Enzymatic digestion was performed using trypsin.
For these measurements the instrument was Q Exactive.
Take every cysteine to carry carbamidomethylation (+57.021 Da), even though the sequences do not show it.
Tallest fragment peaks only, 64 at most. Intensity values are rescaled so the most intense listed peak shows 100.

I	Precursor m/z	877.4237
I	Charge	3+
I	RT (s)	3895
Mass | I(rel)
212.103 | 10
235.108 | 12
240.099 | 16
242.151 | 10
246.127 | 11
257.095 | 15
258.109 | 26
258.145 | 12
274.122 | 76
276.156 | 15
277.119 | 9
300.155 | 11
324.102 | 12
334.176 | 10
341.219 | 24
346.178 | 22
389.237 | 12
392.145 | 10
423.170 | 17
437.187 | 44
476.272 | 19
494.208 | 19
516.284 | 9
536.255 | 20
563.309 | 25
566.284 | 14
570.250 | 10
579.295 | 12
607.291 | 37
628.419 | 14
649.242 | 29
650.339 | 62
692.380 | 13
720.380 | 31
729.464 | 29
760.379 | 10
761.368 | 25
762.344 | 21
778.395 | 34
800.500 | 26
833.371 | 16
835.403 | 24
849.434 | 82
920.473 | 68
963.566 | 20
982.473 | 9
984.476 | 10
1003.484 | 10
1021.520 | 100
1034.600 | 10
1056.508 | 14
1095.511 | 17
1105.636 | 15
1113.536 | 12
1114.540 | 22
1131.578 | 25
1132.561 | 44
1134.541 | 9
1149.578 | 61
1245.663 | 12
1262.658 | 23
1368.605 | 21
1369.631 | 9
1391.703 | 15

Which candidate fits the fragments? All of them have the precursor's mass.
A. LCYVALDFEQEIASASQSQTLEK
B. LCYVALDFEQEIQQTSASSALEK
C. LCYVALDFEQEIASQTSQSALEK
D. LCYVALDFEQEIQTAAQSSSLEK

Choice D, LCYVALDFEQEIQTAAQSSSLEK.

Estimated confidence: confident
Peak labels: {"240.099": "internal-EQ-H2O", "242.151": "internal-IQ", "246.127": "a2", "258.109": "internal-EQ", "258.145": "y2-H2O", "274.122": "b2", "276.156": "y2", "277.119": "internal-FE", "300.155": "internal-ALD", "324.102": "internal-CY", "334.176": "internal-YVA", "389.237": "y3", "392.145": "internal-DFE", "423.170": "internal-CYV", "437.187": "b3", "476.272": "y4", "494.208": "internal-CYVA", "536.255": "b4", "563.309": "y5", "566.284": "y11-H2O²⁺", "579.295": "a5", "607.291": "b5", "650.339": "y6", "692.380": "a6", "720.380": "b6", "760.379": "y14²⁺", "761.368": "y7-NH3", "778.395": "y7", "835.403": "b7", "849.434": "y8", "920.473": "y9", "982.473": "b8", "1003.484": "y18-H2O²⁺", "1021.520": "y10", "1131.578": "y11-H2O", "1132.561": "y11-NH3", "1149.578": "y11", "1262.658": "y12", "1368.605": "b11", "1391.703": "y13"}